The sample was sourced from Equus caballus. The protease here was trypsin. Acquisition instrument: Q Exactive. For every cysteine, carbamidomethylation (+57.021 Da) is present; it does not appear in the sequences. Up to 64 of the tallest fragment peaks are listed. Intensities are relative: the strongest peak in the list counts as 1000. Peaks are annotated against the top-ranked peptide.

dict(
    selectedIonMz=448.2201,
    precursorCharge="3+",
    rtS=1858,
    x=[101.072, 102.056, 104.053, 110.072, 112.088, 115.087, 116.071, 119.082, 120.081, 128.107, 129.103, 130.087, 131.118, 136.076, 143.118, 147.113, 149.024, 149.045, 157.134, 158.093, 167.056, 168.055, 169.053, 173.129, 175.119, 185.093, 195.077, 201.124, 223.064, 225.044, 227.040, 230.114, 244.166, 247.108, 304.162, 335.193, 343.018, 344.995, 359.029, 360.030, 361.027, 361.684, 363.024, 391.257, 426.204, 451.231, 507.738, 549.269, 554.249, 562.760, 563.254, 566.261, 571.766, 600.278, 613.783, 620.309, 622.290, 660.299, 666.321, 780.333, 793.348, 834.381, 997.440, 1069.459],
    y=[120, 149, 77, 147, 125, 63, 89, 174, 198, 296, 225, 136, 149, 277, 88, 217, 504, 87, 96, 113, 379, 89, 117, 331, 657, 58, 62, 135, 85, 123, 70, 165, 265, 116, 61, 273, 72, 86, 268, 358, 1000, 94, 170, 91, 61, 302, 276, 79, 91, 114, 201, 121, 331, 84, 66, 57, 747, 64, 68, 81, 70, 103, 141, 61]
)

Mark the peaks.
| m/z | ion |
|---|---|
| 175.119 | y1 |
| 304.162 | y2 |
| 451.231 | y3 |
| 566.261 | y4 |
| 361.684 | y5++ |
| 426.204 | y6++ |
| 507.738 | y7++ |
| 571.766 | y8++ |
| 622.290 | y9++ |
| 201.124 | b2 |
| 158.093 | y1-NH3 |
| 834.381 | y6-NH3 |
| 997.440 | y7-NH3 |
| 562.760 | y8-H2O++ |
| 563.254 | y8-NH3++ |
| 613.783 | y9-NH3++ |
| 173.129 | a2 |
| 101.072 | immonium Q |
| 102.056 | immonium E |
| 112.088 | immonium R-NH3 |
| 120.081 | immonium F |
| 136.076 | immonium Y |

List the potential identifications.
1. VTQYERDFER - almost certain

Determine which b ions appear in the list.
b2.

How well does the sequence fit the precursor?
The error is +5.3 ppm, given a calculated m/z of 448.2177.